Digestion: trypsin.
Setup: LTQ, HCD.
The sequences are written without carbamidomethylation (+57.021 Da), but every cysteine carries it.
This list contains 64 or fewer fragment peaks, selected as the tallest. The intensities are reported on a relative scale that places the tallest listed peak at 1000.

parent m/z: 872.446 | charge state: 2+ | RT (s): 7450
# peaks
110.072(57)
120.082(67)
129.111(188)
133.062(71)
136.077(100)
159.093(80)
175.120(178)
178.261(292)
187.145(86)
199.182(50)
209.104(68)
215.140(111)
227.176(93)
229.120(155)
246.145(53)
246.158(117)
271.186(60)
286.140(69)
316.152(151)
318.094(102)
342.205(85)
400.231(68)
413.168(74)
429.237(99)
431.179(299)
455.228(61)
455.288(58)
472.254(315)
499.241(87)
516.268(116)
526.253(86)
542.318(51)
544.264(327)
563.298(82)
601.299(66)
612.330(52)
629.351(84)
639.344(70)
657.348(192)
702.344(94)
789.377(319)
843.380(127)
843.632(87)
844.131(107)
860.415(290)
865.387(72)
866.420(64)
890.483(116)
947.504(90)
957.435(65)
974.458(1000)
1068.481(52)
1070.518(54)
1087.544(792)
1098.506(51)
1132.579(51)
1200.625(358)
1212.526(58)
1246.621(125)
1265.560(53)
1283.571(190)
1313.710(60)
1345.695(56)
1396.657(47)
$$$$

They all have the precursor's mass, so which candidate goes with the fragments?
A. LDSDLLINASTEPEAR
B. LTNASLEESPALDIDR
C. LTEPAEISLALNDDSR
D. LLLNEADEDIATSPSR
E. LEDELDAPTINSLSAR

A
Ion types: b and y; matched: 16 for A, 2 for B, 2 for C, 2 for D and 3 for E.

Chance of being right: 0.99
Explained peaks:
175.120: y1
246.158: y2
472.254: y4
601.299: y5
702.344: y6
789.377: y7
860.415: y8
974.458: y9
1087.544: y10
1200.625: y11
1313.710: y12
229.120: b2
316.152: b3
431.179: b4
544.264: b5
657.348: b6
455.228: y4-NH3
843.380: y8-NH3
957.435: y9-NH3
1070.518: y10-NH3
413.168: b4-H2O
526.253: b5-H2O
639.344: b6-H2O
516.268: a5
629.351: a6
199.182: LL-CO internal
227.176: LL internal
318.094: DSD internal
342.205: DLL internal
429.237: SDLL internal
455.288: DLLI internal
Further peaks fit a co-eluting peptide: LDGLVNNAGIVDYPQR (2+, m/z 872.46): b3 286.140, y3 400.231, y4 563.298, y7 890.483, y8 947.504, y10 1132.579, y11 1246.621, y12 1345.695